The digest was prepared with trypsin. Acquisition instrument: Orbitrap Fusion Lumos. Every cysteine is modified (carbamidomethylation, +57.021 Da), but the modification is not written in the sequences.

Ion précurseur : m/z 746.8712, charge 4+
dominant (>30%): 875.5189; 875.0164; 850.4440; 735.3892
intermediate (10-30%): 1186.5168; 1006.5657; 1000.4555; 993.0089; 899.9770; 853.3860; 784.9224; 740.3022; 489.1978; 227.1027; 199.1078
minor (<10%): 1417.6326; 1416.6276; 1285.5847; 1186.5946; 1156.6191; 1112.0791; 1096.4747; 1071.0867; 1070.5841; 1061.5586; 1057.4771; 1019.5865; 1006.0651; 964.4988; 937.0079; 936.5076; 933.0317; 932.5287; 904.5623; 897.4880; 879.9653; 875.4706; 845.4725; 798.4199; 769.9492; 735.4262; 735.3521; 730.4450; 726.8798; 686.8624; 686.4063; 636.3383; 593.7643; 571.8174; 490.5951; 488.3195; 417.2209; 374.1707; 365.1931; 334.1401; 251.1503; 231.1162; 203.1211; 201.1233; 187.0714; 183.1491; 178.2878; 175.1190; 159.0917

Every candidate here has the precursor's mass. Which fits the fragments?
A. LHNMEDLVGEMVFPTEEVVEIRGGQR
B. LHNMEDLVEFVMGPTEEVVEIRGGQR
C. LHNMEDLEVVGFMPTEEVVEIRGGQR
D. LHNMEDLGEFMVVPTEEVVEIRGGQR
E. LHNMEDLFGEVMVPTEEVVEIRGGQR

Answer: E, LHNMEDLFGEVMVPTEEVVEIRGGQR.

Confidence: 99%
Peak assignments:
m/z 175.1190: y(1)
m/z 187.0714: internal-GE
m/z 199.1078: internal-PT
m/z 203.1211: internal-VM-28
m/z 231.1162: internal-VM
m/z 251.1503: b(2)
m/z 334.1401: internal-FGE
m/z 365.1931: b(3)
m/z 417.2209: y(4)
m/z 489.1978: internal-MEDL
m/z 490.5951: y(13)^3
m/z 571.8174: y(10)^2
m/z 593.7643: b(10)^2
m/z 636.3383: y(11)^2
m/z 686.4063: y(6)
m/z 686.8624: y(12)^2
m/z 726.8798: y(13)-17^2
m/z 735.3892: y(13)^2
m/z 740.3022: b(6)
m/z 784.9224: y(14)^2
m/z 798.4199: y(7)-17
m/z 850.4440: y(15)^2
m/z 853.3860: b(7)
m/z 897.4880: y(8)-17
m/z 899.9770: y(16)^2
m/z 964.4988: y(17)^2
m/z 993.0089: y(18)^2
m/z 1000.4555: b(8)
m/z 1057.4771: b(9)
m/z 1186.5168: b(10)
m/z 1285.5847: b(11)
m/z 1416.6276: b(12)
m/z 1417.6326: b(12) M+1